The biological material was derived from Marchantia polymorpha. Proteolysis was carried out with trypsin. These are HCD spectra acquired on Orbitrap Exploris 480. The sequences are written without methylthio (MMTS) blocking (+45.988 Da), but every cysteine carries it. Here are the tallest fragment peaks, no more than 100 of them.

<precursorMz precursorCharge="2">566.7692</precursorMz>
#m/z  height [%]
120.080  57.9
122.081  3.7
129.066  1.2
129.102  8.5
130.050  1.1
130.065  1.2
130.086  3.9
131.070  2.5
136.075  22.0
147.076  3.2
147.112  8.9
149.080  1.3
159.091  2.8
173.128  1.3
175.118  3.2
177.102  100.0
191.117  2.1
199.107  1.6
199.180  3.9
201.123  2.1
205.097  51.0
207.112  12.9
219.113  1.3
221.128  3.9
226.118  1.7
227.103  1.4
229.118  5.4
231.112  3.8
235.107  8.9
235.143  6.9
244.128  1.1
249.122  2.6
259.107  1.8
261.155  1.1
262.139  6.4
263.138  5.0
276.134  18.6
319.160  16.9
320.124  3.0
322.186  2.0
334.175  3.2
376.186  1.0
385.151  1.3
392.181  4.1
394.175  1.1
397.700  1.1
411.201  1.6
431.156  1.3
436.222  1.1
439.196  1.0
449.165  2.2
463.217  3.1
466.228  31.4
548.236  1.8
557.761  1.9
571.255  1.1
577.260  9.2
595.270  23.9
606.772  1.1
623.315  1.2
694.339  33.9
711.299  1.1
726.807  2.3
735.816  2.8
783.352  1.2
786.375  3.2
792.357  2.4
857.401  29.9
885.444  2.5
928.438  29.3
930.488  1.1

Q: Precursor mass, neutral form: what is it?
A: 1131.524 Da, obtained as 2 × (m/z − 1.00728).

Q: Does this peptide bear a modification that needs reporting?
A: Negative.

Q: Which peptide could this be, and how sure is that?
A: GFAYVEFGDK
Match probability: 0.99

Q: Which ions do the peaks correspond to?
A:
120.080,imm(F)
129.102,y1-H2O
130.086,y1-NH3
136.075,imm(Y)
147.112,y1
177.102,a2
191.117,internal FA-CO
201.123,internal VE-CO
205.097,b2
207.112,internal AY-CO
219.113,internal FA
229.118,internal VE
235.107,internal AY
235.143,internal YV-CO
244.128,y2-H2O
262.139,y2
263.138,internal YV
276.134,b3
319.160,y3
320.124,internal FGD
334.175,internal AYV
376.186,internal VEF
392.181,internal YVE
411.201,a4
439.196,b4
449.165,internal EFGD
463.217,internal AYVE
466.228,y4
557.761,precursor-H2O^2
577.260,y5-H2O
595.270,y5
694.339,y6
857.401,y7
928.438,y8

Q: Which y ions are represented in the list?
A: y1, y2, y3, y4, y5, y6, y7 and y8.

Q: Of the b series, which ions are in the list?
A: b2, b3 and b4.